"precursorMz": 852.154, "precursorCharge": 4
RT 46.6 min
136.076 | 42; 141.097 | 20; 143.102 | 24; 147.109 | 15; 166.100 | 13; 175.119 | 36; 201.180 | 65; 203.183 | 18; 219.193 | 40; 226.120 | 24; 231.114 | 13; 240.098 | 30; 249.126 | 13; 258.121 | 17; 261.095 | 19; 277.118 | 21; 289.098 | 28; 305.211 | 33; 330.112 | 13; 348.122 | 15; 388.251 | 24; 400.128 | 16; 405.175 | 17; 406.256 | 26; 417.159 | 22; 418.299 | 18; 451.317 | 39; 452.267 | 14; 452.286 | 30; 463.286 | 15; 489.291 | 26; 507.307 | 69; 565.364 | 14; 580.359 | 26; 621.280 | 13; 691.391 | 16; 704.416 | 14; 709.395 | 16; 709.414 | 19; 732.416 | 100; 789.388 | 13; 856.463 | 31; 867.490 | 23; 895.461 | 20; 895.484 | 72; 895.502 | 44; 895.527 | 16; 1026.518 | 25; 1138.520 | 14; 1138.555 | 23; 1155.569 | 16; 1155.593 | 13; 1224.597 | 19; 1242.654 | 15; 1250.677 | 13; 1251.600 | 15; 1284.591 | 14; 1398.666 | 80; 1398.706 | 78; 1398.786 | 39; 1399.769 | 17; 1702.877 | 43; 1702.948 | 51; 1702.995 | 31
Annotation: y1 +K[iTRAQ8plex] 451.317, y2 +E 580.359, y3 +E 709.395, y4 +F 856.463, b1 +[iTRAQ8plex]-T 406.256, b2 +T 507.307, b4 +PQ 732.416, b5 +Y 895.484, b6 +M 1026.518, b7 +E 1155.569, y3-H2O 691.391, b2-H2O 489.291, b7-NH3 1138.555, b8-H2O 1224.597, int. MES-H2O 330.112, int. MES 348.122, int. FEQ 405.175, immonium Y 136.076, cleaved tag 305.211
Assignment: [iTRAQ8plex]-TTPQYMESMEQVFEQC[Carbamidomethyl]QQFEEK[iTRAQ8plex] (very likely)
Elemental formula: C133[13C]14H225N35[15N]2O49S3
Calculated monoisotopic mass: 3404.5824 Da
Share of listed intensity explained: 35%
Bond coverage: 10 of 21
Residues whose order the peaks leave open: P3-Q4, S8-Q18

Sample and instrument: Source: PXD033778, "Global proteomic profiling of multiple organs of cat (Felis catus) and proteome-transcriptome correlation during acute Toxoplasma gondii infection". In terms of species, the sample is from Felis catus. Experimental condition: time: 7 days post-infection. Cleaved with trypsin. Tandem mass spectra were obtained on TripleTOF 5600.